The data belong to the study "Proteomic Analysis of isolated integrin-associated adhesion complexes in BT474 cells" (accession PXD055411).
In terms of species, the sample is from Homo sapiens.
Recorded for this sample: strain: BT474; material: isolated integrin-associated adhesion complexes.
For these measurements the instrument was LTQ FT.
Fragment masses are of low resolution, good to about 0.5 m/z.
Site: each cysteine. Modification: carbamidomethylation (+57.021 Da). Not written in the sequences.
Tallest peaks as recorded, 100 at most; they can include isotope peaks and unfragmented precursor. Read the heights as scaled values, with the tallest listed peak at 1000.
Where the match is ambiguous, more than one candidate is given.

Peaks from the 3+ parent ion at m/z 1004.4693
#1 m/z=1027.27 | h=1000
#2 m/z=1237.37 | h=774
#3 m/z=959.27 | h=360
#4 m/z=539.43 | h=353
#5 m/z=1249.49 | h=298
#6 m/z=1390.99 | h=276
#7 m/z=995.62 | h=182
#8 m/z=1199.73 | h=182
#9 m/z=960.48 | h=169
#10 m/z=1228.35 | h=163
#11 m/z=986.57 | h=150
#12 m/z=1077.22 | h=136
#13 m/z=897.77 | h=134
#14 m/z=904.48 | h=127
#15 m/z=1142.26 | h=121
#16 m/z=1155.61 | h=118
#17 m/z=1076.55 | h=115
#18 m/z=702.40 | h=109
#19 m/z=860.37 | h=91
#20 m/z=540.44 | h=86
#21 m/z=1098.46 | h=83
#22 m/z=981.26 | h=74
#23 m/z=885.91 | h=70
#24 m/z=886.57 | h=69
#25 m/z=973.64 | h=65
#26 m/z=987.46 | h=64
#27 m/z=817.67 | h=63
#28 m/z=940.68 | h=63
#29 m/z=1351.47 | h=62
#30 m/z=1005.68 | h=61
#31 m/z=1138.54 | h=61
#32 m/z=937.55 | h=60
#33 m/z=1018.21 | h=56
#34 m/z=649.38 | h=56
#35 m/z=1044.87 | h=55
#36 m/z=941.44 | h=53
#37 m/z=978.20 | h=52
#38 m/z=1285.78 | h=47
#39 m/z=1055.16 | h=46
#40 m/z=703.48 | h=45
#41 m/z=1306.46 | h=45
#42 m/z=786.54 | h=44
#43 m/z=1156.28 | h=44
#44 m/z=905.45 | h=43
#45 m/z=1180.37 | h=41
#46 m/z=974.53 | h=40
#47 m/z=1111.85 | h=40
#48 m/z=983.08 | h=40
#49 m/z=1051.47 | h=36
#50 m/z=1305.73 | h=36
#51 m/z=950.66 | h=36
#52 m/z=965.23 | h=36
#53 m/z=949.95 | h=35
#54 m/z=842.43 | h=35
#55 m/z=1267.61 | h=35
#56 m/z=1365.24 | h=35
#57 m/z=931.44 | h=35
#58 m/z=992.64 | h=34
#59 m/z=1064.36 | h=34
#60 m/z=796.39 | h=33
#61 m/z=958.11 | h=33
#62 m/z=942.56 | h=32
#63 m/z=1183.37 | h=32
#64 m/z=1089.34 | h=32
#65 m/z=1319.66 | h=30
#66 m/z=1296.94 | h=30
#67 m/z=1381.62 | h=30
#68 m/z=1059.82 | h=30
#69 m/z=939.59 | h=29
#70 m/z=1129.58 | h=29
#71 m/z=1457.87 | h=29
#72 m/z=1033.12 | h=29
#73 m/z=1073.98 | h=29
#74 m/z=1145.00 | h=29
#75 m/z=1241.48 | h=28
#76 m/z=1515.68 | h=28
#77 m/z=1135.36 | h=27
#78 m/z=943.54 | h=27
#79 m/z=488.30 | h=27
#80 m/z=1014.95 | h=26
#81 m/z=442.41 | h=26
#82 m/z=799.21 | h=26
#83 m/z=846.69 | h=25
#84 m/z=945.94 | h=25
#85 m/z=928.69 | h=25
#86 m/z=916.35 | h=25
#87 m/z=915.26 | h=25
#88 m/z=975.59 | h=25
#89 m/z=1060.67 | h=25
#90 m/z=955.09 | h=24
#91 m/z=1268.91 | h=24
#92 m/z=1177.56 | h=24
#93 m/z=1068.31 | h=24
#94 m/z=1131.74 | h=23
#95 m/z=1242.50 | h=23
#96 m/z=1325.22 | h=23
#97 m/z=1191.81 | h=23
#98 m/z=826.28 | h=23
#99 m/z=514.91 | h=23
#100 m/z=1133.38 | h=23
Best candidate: SGDAAIVDMVPGKPM[Oxidation]CVESFSDYPPLGR (confidence 80%) or SGDAAIVDMVPGKP[Oxidation]MCVESFSDYPPLGR (confidence 15%)
The site of the modification is ambiguous.
Observed mass: 3010.386 Da
Peak annotations, assuming the first: {"539.43": "y5", "702.40": "y6", "904.48": "y8", "1051.47": "y9", "1138.54": "y10", "1267.61": "y11", "885.91": "y15 2+", "949.95": "y16 2+", "1027.27": "y18 2+", "1076.55": "y19 2+", "1142.26": "y20 2+", "1199.73": "y21 2+", "1305.73": "y23 2+", "860.37": "b9", "959.27": "b10", "1098.46": "b21 2+", "1155.61": "b22 2+", "1237.37": "b23 2+", "1390.99": "b26 2+", "842.43": "b9-H2O", "1228.35": "b23-H2O 2+ or b23-NH3 2+", "1249.49": "y22 2+ or y11-H2O", "540.44": "y5 isotope", "703.48": "y6 isotope", "905.45": "y8 isotope"}